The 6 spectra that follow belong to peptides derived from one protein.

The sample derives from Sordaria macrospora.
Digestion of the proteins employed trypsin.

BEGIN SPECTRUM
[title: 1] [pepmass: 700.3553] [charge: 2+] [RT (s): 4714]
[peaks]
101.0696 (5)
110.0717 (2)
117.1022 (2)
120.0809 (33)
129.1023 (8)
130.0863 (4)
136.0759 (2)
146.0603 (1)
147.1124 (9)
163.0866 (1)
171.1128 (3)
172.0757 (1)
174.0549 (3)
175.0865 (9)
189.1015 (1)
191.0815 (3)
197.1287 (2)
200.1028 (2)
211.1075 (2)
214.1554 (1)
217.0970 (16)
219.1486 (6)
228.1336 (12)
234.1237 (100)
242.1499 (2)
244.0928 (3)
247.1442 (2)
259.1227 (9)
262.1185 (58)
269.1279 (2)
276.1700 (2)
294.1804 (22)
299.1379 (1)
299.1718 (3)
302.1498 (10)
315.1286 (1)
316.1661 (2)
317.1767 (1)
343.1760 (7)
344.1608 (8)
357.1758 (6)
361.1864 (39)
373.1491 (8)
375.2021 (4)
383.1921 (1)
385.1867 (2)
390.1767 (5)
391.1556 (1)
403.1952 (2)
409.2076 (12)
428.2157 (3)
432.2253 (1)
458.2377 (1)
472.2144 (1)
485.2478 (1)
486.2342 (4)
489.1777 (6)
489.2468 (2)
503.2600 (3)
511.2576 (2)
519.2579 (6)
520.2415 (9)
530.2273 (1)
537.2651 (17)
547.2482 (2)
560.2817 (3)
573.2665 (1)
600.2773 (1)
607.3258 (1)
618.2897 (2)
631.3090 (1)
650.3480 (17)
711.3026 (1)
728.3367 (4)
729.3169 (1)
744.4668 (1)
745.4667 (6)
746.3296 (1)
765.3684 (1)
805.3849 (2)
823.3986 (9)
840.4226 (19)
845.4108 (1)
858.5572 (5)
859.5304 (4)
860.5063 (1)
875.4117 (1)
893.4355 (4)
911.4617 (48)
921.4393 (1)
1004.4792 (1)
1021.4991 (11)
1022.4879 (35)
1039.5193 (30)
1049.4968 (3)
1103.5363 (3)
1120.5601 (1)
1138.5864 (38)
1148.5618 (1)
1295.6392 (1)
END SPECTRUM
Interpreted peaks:
147.1124  y(1)
294.1804  y(2)
409.2076  y(3)
537.2651  y(4)
650.3480  y(5)
840.4226  y(6)
911.4617  y(7)
1039.5193  y(8)
1138.5864  y(9)
262.1185  b(2)
361.1864  b(3)
489.2468  b(4)
560.2817  b(5)
129.1023  y(1)-H2O
130.0863  y(1)-NH3
276.1700  y(2)-H2O
519.2579  y(4)-H2O
520.2415  y(4)-NH3
823.3986  y(6)-NH3
1021.4991  y(8)-H2O
1022.4879  y(8)-NH3
511.2576  y(8)-H2O++
343.1760  b(3)-H2O
344.1608  b(3)-NH3
472.2144  b(4)-NH3
234.1237  a(2)
200.1028  internal QA
214.1554  internal LQ-CO
219.1486  internal FV-CO
228.1336  internal VQ
242.1499  internal LQ
244.0928  internal QD
247.1442  internal FV
299.1718  internal VQA
357.1758  internal LQD
375.2021  internal FVQ
390.1767  internal QAW[+3.9949]
432.2253  internal W[+3.9949]LQ
503.2600  internal QAW[+3.9949]L
547.2482  internal W[+3.9949]LQD
101.0696  imm. Q
120.0809  imm. F
Best match: NFVQAW[+3.9949]LQDFK (prob. 90%)

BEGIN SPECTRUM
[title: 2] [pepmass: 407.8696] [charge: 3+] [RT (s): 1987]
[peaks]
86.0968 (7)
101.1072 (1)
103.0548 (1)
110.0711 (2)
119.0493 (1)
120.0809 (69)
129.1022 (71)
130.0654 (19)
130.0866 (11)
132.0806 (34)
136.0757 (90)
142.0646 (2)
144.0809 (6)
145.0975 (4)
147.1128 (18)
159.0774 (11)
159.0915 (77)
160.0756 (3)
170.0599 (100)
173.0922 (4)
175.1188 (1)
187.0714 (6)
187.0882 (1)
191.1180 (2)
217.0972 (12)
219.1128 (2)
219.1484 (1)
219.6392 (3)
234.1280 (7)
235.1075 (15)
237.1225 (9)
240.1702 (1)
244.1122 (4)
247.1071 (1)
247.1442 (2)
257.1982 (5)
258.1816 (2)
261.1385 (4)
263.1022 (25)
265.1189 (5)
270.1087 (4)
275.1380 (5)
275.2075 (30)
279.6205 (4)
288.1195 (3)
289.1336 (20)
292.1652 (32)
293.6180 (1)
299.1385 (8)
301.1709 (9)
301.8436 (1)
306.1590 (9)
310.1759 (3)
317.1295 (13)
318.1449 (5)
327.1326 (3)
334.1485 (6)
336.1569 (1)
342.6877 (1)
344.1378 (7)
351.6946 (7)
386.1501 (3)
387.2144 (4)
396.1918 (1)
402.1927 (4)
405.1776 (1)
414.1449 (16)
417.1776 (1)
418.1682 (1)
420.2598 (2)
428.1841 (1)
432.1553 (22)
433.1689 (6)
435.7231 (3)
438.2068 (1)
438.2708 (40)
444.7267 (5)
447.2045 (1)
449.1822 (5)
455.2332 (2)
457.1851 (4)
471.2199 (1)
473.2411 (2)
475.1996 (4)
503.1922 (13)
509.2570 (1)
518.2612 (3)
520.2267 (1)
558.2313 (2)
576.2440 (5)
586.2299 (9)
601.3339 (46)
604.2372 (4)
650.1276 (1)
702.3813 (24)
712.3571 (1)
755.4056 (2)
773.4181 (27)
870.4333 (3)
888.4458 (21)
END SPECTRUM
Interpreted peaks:
147.1128  y(1)
275.2075  y(2)
438.2708  y(3)
219.6392  y(3)++
601.3339  y(4)
301.1709  y(4)++
702.3813  y(5)
351.6946  y(5)++
773.4181  y(6)
387.2144  y(6)++
888.4458  y(7)
444.7267  y(7)++
518.2612  y(8)++
449.1822  b(3)
129.1022  y(1)-H2O
130.0866  y(1)-NH3
257.1982  y(2)-H2O
258.1816  y(2)-NH3
420.2598  y(3)-H2O
342.6877  y(5)-H2O++
755.4056  y(6)-H2O
870.4333  y(7)-H2O
435.7231  y(7)-H2O++
509.2570  y(8)-H2O++
306.1590  a(2)
402.1927  precursor-NH3+++
145.0975  internal AT-CO
159.0774  internal DA-CO
173.0922  internal AT
187.0714  internal DA
235.1075  internal FD-CO
237.1225  internal TY-CO
247.1071  internal TY-H2O
263.1022  internal FD
265.1189  internal TY
270.1087  internal DAT-H2O
288.1195  internal DAT
292.1652  internal YK
299.1385  internal YY-CO
318.1449  internal ATY-H2O
327.1326  internal YY
336.1569  internal ATY
428.1841  internal TYY
101.1072  imm. K
120.0809  imm. F
136.0757  imm. Y
159.0915  imm. W
Best match: WFDATYYKK (prob. 99%)

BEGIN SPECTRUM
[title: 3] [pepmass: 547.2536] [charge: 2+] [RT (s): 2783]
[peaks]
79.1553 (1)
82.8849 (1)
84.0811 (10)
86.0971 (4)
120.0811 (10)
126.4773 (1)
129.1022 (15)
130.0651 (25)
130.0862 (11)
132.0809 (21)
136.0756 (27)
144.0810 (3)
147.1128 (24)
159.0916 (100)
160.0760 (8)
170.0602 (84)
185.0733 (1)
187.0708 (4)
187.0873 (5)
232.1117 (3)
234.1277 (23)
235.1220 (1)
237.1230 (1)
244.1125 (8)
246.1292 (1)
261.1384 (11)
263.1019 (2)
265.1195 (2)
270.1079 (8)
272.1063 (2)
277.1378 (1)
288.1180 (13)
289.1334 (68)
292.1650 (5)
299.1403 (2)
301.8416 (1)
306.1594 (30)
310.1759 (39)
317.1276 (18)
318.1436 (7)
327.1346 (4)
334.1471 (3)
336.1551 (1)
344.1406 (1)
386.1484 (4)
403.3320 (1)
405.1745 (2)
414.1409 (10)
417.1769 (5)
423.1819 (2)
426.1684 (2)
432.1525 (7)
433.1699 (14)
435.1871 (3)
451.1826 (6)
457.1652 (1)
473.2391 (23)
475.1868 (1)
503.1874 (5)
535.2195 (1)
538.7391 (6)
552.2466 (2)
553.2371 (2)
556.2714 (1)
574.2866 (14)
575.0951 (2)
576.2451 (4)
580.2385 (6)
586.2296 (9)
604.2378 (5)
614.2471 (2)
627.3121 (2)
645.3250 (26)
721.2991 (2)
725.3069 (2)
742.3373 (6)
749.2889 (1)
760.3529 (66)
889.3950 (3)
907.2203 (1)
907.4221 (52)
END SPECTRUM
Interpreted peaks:
147.1128  y(1)
310.1759  y(2)
473.2391  y(3)
574.2866  y(4)
645.3250  y(5)
760.3529  y(6)
907.4221  y(7)
129.1022  y(1)-H2O
130.0862  y(1)-NH3
292.1650  y(2)-H2O
556.2714  y(4)-H2O
627.3121  y(5)-H2O
742.3373  y(6)-H2O
306.1594  a(2)
538.7391  precursor-NH3++
187.0708  internal DA
237.1230  internal TY-CO
263.1019  internal FD
265.1195  internal TY
270.1079  internal DAT-H2O
288.1180  internal DAT
299.1403  internal YY-CO
318.1436  internal ATY-H2O
327.1346  internal YY
336.1551  internal ATY
435.1871  internal FDAT
451.1826  internal DATY
84.0811  imm. K-NH3
120.0811  imm. F
136.0756  imm. Y
159.0916  imm. W
Best match: WFDATYYK (prob. 99%)

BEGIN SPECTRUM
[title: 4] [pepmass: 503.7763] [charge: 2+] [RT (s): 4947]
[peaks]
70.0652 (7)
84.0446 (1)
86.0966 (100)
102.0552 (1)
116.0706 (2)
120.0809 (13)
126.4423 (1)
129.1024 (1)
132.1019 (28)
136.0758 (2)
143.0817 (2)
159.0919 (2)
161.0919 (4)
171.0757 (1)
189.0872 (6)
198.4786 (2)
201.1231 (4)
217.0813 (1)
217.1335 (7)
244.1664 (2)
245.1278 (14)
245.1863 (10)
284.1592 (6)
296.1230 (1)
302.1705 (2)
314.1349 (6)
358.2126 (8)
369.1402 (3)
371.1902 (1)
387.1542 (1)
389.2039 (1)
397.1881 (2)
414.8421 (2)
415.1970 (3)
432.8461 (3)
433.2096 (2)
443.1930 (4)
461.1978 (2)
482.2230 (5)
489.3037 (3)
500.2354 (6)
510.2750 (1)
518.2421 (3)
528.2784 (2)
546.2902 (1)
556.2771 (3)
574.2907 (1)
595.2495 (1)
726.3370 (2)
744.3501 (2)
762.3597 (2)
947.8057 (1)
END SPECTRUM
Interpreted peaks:
132.1019  y(1)
245.1863  y(2)
489.3037  y(4)
189.0872  b(2)
302.1705  b(3)
389.2039  b(4)
518.2421  b(5)
762.3597  b(7)
171.0757  b(2)-H2O
284.1592  b(3)-H2O
371.1902  b(4)-H2O
500.2354  b(5)-H2O
744.3501  b(7)-H2O
161.0919  a(2)
201.1231  internal IS
217.0813  internal SE
217.1335  internal PF-CO
245.1278  internal PF
296.1230  internal SEP-H2O
314.1349  internal SEP
358.2126  internal PFI
70.0652  imm. P
84.0446  imm. E-H2O
86.0966  imm. L/I
102.0552  imm. E
120.0809  imm. F
Best match: STISEPFIL (prob. 99%)

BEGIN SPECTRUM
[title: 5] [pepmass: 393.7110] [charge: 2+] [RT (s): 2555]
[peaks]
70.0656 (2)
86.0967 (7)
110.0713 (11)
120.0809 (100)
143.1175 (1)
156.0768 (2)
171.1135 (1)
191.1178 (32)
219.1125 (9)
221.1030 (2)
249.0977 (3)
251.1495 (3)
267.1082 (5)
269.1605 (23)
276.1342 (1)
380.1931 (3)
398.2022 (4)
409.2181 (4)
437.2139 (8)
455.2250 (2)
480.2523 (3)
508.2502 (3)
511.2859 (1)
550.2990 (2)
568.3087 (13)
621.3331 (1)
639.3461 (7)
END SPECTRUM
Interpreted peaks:
269.1605  y(2)
398.2022  y(3)
511.2859  y(4)
568.3087  y(5)
639.3461  y(6)
219.1125  b(2)
276.1342  b(3)
251.1495  y(2)-H2O
380.1931  y(3)-H2O
550.2990  y(5)-H2O
621.3331  y(6)-H2O
191.1178  a(2)
143.1175  internal GL-CO
171.1135  internal GL
249.0977  internal EH-H2O
267.1082  internal EH
437.2139  internal GLEH
86.0967  imm. L/I
110.0713  imm. H
120.0809  imm. F
Best match: FAGLEHL (prob. 99%)

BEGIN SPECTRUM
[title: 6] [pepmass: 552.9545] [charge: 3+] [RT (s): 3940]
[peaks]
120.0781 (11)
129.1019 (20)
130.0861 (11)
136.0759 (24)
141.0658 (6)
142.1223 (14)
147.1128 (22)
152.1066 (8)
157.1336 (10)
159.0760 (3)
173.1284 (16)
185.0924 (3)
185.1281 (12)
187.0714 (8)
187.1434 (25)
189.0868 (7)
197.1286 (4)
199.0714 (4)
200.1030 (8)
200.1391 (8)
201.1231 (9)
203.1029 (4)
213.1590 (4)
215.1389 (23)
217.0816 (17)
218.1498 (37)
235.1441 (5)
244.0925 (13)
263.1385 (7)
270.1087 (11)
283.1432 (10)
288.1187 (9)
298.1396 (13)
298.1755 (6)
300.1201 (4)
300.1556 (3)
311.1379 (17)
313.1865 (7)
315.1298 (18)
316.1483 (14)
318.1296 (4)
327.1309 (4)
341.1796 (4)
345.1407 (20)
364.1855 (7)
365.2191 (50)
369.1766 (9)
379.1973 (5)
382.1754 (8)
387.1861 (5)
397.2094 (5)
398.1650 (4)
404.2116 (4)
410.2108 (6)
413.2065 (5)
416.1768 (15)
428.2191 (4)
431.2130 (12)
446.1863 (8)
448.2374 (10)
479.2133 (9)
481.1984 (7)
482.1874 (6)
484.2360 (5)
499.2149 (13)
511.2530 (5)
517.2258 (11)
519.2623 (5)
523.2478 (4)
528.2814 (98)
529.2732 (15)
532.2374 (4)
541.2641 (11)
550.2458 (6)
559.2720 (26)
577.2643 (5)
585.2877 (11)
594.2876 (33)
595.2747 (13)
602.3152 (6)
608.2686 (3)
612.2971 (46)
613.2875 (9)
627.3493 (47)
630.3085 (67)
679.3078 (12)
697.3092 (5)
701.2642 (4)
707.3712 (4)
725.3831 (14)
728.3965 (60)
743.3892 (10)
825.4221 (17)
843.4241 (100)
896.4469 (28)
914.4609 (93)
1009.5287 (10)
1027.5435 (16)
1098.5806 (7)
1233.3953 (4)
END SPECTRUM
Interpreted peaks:
147.1128  y(1)
218.1498  y(2)
365.2191  y(3)
528.2814  y(4)
627.3493  y(5)
728.3965  y(6)
843.4241  y(7)
914.4609  y(8)
1027.5435  y(9)
1098.5806  y(10)
215.1389  b(2)
431.2130  b(4)
559.2720  b(5)
630.3085  b(6)
743.3892  b(7)
129.1019  y(1)-H2O
130.0861  y(1)-NH3
200.1391  y(2)-H2O
201.1231  y(2)-NH3
511.2530  y(4)-NH3
896.4469  y(8)-H2O
1009.5287  y(9)-H2O
197.1286  b(2)-H2O
298.1755  b(3)-H2O
413.2065  b(4)-H2O
541.2641  b(5)-H2O
612.2971  b(6)-H2O
613.2875  b(6)-NH3
725.3831  b(7)-H2O
187.1434  a(2)
602.3152  a(6)
157.1336  internal AL-CO
159.0760  internal AD-CO
185.0924  internal TT-H2O
185.1281  internal AL
187.0714  internal AD
189.0868  internal TD-CO
199.0714  internal TD-H2O
200.1030  internal QA
203.1029  internal TT
217.0816  internal TD
235.1441  internal VY-CO
244.0925  internal DQ
263.1385  internal VY
270.1087  internal ADT-H2O
283.1432  internal YF-CO
288.1187  internal ADT
298.1396  internal DTV-H2O
300.1201  internal TTD-H2O
300.1556  internal LAD
311.1379  internal YF
313.1865  internal QAL
315.1298  internal DQA
316.1483  internal DTV
318.1296  internal TTD
327.1309  internal TDQ-H2O
345.1407  internal TDQ
364.1855  internal TVY
382.1754  internal YFA
387.1861  internal ADTV
416.1768  internal TDQA
446.1863  internal TTDQ
479.2133  internal DTVY
136.0759  imm. Y
Best match: LTTDQALADTVYFAK (prob. 99%)

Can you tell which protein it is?
Uncharacterized protein (SMACR_01511, A0A8S8ZJU7).

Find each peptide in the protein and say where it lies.
WFDATYYK (88-95), WFDATYYKK (88-96), LTTDQALADTVYFAK (158-172), FAGLEHL (176-182), STISEPFIL (490-498), NFVQAWLQDFK (534-544).

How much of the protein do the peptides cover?
Coverage = 51/570 residues = 9%.